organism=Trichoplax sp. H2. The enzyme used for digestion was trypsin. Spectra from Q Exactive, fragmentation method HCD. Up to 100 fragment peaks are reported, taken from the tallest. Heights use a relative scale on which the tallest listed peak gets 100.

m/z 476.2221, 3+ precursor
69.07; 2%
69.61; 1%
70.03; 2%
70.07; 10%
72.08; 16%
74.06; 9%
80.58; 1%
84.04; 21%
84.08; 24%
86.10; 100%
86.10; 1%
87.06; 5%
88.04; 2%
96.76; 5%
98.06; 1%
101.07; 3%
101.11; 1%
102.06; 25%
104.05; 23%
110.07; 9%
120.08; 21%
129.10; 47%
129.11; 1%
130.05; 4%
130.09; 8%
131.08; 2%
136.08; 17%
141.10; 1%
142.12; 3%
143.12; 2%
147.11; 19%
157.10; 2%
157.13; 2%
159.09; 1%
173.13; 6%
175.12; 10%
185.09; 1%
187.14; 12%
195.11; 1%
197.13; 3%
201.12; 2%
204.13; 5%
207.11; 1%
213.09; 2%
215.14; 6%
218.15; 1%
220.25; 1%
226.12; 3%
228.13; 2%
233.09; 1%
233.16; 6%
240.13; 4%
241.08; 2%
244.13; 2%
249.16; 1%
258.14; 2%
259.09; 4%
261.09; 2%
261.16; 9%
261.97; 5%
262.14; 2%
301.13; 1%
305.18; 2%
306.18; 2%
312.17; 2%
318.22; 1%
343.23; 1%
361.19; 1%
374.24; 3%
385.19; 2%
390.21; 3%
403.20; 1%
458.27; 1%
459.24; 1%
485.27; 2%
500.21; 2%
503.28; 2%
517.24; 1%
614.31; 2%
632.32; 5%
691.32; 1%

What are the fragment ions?
y1 147.11
y1(2+) 74.06
y2 261.16
y2(2+) 131.08
y3 374.24
y4 503.28
y5 632.32
b2 258.14
y1-H2O 129.10
y1-NH3 130.09
y2-NH3 244.13
y4-H2O 485.27
y5-H2O 614.31
b2-H2O 240.13
b3-H2O 403.20
b4-H2O 517.24
a1 102.06
internal-LN 228.13
internal-EE-H2O 241.08
internal-EE 259.09
internal-EM 261.09
Imm-E-H2O 84.04
Imm-K-NH3 84.08
Imm-L/I 86.10
Imm-N 87.06
Imm-K 101.11
Imm-M 104.05
Imm-Y 136.08

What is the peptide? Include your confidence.
EKYNEMEELNK, probability 0.99

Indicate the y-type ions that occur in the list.
y1, y2, y3, y4 and y5.

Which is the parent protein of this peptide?
Hsp90 (TRIADDRAFT_57068, B3S0J1, Trichoplax adhaerens), residues 274 to 284.

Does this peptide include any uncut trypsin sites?
The enzyme failed to cut after K2, giving a count of 1.